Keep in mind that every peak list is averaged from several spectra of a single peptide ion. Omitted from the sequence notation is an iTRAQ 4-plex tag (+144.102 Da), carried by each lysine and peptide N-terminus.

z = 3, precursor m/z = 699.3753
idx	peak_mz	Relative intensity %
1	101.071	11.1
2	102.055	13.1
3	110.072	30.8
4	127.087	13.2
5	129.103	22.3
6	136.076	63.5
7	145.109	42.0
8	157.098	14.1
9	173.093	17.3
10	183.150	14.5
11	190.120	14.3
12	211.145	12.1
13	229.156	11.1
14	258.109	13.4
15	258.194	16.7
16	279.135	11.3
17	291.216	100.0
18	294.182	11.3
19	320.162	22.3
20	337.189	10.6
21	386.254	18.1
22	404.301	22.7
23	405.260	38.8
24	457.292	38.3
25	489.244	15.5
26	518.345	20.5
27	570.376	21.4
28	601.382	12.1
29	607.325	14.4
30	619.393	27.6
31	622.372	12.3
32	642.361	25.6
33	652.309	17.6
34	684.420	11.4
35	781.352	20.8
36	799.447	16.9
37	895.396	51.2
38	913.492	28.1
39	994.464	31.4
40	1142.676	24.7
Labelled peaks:
  291.216 y1+ +K
  405.260 y2+ +N
  518.345 y3+ +L
  619.393 y4+ +T
  489.244 b3+ +NTE
  652.309 b4+ +Y
  781.352 b5+ +E
  895.396 b6+ +N
  994.464 b7+ +V
  601.382 y4-H2O+
  258.109 int QE
  101.071 imm. Q
  102.055 imm. E
  136.076 imm. Y
  145.109 intact tag
Potential peptides: {"NTEYENVIQELTLNK": "near certain, 99%"}
Mods: only the fixed ones | Chemical formula: C86[13C]6H150N22[15N]2O31 | Calculated monoisotopic mass: 2095.1041 Da | Explained intensity: 51% | Order not shown by the fragments: N1-E3, I8-L11

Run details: Species sampled: Plasmodium falciparum. The experiment used HCD for fragmentation.